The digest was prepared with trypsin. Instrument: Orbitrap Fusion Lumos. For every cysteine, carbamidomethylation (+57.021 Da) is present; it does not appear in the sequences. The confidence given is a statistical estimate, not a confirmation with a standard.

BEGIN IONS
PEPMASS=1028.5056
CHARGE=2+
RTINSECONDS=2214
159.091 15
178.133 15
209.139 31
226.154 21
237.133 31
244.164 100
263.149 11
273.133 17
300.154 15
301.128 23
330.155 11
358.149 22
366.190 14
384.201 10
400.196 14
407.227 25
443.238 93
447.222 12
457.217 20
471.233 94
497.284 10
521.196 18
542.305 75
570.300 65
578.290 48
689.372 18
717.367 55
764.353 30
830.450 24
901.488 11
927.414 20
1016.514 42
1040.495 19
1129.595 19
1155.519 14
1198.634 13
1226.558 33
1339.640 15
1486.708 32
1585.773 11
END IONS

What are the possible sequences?
#1 LGYHVFIADIYGEGNYPK - near certain

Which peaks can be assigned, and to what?
244.164 y2, 471.233 b4, 443.238 a4, 542.305 a5, 570.300 b5, 717.367 b6, 578.290 y5, 1016.514 b9, 1226.558 y11, 1486.708 y13, 237.133 internal HV, 209.139 internal HV-28, 764.353 y7, 407.227 y3, 830.450 b7, 301.128 internal YH, 358.149 internal GYH, 226.154 y2-18, 927.414 y8, 457.217 internal GYHV, 1040.495 y9, 1129.595 b10, 689.372 a6, 273.133 internal YH-28, 1339.640 y12, 300.154 internal IAD, 400.196 internal YHV, 1155.519 y10, 447.222 internal FIAD, 1585.773 y14, 901.488 b8, 497.284 internal HVFI, 384.201 internal HVF

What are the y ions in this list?
y2, y3, y5, y7, y8, y9, y10, y11, y12, y13 and y14.

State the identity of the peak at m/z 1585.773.
That peak, m/z 1585.773, is y14: the last 14 residues (VFIADIYGEGNYPK), charge 1+.

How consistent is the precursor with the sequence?
The computed m/z is 1028.5124; the error is therefore -6.6 ppm.